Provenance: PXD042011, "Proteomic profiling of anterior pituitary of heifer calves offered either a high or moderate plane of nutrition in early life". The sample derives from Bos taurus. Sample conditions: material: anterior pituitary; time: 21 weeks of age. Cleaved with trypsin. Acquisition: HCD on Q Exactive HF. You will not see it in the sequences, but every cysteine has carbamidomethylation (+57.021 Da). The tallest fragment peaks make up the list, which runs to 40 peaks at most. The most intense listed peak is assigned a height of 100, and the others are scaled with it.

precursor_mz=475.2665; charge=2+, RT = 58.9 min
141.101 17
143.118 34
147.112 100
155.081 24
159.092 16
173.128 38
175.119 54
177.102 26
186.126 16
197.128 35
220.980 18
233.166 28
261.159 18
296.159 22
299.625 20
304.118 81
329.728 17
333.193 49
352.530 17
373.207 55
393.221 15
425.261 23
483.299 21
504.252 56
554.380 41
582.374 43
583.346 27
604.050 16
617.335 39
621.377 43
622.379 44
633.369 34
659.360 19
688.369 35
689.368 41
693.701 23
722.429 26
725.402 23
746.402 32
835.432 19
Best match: IFALMPEK selected as M+1 (90%); else (pyro)-QLAAHLWK (5%)
Modifications: none
Monoisotopic mass: 947.5150 Da
Intensity explained: 30%
Cleavages seen: 6 of 7
Ion assignments under the best match: 147.112 = y1, 233.166 = a2, 261.159 = b2, 373.207 = y3, 504.252 = y4, 617.335 = y5, 688.369 = y6, 689.368 = y6 isotope, 835.432 = y7